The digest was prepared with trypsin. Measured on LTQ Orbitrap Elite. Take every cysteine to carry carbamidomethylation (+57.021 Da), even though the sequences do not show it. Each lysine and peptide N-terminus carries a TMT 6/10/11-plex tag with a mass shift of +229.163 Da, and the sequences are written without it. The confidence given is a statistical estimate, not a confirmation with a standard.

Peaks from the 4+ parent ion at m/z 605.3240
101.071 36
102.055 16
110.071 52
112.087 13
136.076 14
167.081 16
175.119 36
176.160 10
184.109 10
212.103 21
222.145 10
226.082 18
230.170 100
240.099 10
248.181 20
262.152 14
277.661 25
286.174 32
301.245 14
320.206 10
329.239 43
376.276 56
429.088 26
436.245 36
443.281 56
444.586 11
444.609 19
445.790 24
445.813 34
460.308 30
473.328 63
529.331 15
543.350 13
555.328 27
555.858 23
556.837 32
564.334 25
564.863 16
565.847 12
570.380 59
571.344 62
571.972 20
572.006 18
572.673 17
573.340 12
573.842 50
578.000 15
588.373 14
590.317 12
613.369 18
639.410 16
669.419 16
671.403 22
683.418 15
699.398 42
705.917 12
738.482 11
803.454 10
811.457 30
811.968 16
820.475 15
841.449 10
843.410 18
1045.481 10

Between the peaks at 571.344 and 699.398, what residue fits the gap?
Delta = 128.054; match: glutamine (Q) (residue mass 128.059).

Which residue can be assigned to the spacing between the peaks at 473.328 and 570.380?
Taking the difference yields 97.052, in agreement with proline (P), residue mass 97.053.

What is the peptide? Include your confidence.
VNQQPNANDKNS(ph)PPK 99%

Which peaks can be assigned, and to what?
cleaved tag 230.17; y2 473.33; b3 571.34; y3 570.38; b2 443.28; y1 376.28; b1 329.24; b4 699.40; Q immonium 101.07; y11-H3PO4++ 811.46; y6-H3PO4++ 555.86; a4 671.40; y7-H3PO4++ 613.37; a1 301.25; a3 543.35; b11++ 841.45; y4-H3PO4++ 320.21

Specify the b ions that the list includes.
b1, b2, b3, b4 and b11.

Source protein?
Ubiquitin carboxyl-terminal hydrolase (Usp14, Q5U2N2), residues 382 to 396.

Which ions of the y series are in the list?
y1, y2 and y3.

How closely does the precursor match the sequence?
Theory gives m/z 605.3241; the error is then -0.2 ppm.